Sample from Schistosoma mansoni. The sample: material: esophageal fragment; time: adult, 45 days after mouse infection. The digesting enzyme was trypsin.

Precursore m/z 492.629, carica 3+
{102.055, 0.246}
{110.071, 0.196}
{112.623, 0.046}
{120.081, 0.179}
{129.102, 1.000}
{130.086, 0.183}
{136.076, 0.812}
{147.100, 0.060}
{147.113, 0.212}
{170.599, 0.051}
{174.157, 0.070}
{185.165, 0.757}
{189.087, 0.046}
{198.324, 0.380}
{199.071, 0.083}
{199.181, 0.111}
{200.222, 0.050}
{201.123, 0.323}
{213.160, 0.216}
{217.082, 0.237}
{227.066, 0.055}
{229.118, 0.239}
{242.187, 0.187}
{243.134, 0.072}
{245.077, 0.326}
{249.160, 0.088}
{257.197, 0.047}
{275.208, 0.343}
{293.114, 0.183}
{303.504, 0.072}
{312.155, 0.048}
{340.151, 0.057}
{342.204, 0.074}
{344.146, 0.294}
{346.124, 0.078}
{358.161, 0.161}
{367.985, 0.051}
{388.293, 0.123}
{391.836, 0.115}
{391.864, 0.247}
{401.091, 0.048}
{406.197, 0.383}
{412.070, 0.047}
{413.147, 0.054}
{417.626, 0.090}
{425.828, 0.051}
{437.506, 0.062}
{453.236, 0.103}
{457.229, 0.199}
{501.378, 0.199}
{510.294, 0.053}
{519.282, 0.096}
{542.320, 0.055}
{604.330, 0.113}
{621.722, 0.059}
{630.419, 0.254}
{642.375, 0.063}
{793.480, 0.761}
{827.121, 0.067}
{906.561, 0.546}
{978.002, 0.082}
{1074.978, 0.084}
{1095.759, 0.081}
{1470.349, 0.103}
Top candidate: IVEDILYEIIKK (99%)
Modified residues: none
Calculated mass: 1474.8647 Da
Matched intensity: 59%
Bond coverage: 10 of 11
From protein: Putative brefeldin A-inhibited guanine nucleotide-exchange protein (A0A3Q0KMF2)
Location: 355-366
Precursor neutral mass: 1474.865 Da
Fragment assignments: [(147.11, "y1 +K"), (275.21, "y2 +K"), (388.29, "y3 +I"), (501.38, "y4 +I"), (630.42, "y5 +E"), (793.48, "y6 +Y"), (906.56, "y7 +L"), (213.16, "b2 +IV"), (342.20, "b3 +E"), (457.23, "b4 +D"), (129.10, "y1-18"), (130.09, "y1-17"), (257.20, "y2-18"), (185.17, "a2"), (340.15, "internal EDI-18"), (344.15, "internal VED"), (358.16, "internal EDI"), (406.20, "internal LYE"), (519.28, "internal ILYE"), (102.06, "imm E"), (136.08, "imm Y")]